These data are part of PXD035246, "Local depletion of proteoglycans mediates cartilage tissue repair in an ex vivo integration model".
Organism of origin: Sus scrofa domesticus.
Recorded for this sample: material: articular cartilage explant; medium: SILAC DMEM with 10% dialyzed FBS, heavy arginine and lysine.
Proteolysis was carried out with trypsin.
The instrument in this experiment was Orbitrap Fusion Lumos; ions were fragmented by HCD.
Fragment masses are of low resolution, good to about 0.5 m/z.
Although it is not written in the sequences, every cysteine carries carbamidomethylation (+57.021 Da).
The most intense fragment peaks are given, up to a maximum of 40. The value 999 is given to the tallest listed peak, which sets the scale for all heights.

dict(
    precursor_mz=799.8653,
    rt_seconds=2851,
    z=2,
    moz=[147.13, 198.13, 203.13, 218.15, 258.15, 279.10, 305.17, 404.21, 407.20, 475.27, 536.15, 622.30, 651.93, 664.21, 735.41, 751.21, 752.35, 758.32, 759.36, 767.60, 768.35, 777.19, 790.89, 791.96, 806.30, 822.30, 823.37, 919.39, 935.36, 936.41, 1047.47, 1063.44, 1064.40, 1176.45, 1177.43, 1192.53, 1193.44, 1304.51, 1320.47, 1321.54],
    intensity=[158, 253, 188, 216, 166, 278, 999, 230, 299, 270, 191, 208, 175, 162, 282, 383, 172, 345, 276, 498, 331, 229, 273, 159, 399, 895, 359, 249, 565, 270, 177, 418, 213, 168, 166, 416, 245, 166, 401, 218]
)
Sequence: M[Oxidation]MQEQLAEM[Oxidation]AVSAK
How sure: toss-up, 55%
Competing matches: MM[Oxidation]QEQLAEM[Oxidation]AVSAK (toss-up, 45%)
Same sequence; the site is what is uncertain.
Protein: Collagen type IX alpha 2 chain (COL9A2, A0A4X1VU67)
Taxon: Sus scrofa
Labelled peaks under the best match: 147.13 y1 | 218.15 y2 | 279.10 b2 | 305.17 y3 | 404.21 y4 | 407.20 b3 | 475.27 y5 | 536.15 b4 | 622.30 y6 | 651.93 y12-H2O^2 | 664.21 b5 | 751.21 y7 | 752.35 y7+i | 777.19 b6 | 790.89 p-H2O^2 | 822.30 y8 | 823.37 y8+i | 935.36 y9 | 936.41 y9+i | 1063.44 y10 | 1064.40 y10+i | 1192.53 y11 | 1193.44 y11+i | 1320.47 y12 | 1321.54 y12+i